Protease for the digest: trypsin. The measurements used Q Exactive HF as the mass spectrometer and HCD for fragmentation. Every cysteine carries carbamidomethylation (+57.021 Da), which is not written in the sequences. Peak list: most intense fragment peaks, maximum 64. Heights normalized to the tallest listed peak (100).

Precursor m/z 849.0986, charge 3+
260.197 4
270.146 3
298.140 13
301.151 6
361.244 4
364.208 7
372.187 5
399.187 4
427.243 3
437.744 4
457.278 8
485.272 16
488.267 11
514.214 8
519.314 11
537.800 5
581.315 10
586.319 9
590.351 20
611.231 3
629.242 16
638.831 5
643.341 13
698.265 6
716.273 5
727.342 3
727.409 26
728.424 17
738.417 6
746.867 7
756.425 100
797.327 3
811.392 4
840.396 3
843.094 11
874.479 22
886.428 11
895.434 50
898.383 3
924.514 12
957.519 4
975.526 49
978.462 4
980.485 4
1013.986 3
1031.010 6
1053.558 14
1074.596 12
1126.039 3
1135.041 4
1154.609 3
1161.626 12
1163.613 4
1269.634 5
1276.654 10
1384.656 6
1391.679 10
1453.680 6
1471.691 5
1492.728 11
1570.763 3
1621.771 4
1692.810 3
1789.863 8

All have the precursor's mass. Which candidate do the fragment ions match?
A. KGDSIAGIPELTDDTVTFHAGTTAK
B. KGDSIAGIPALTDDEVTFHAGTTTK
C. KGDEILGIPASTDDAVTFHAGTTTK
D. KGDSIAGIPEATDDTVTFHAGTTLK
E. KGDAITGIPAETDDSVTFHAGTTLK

Candidate E. b and y ions matched: 1 for A, 1 for B, 1 for C, 17 for D and 42 for E.

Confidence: 99%
Assigned peaks:
260.20 y2
361.24 y3
519.31 y5
590.35 y6
727.41 y7
364.21 y7(2+)
874.48 y8
437.74 y8(2+)
975.53 y9
488.27 y9(2+)
1074.60 y10
537.80 y10(2+)
1161.63 y11
581.32 y11(2+)
1276.65 y12
638.83 y12(2+)
1391.68 y13
1492.73 y14
746.87 y14(2+)
1621.77 y15
811.39 y15(2+)
1692.81 y16
1789.86 y17
895.43 y17(2+)
980.49 y19(2+)
1031.01 y20(2+)
301.15 b3
372.19 b4
485.27 b5
586.32 b6
643.34 b7
756.43 b8
427.24 b9(2+)
924.51 b10
1053.56 b11
1154.61 b12
1269.63 b13
1384.66 b14
1471.69 b15
1570.76 b16
978.46 b19(2+)
1013.99 b20(2+)
957.52 y9-H2O
886.43 y17-H2O(2+)
738.42 b8-H2O
1453.68 b15-H2O
727.34 b15-H2O(2+)
1135.04 b23-NH3(2+)
457.28 a5
843.09 precursor-H2O(3+)
298.14 int. PAE
399.19 int. PAET
514.21 int. PAETD
629.24 int. PAETDD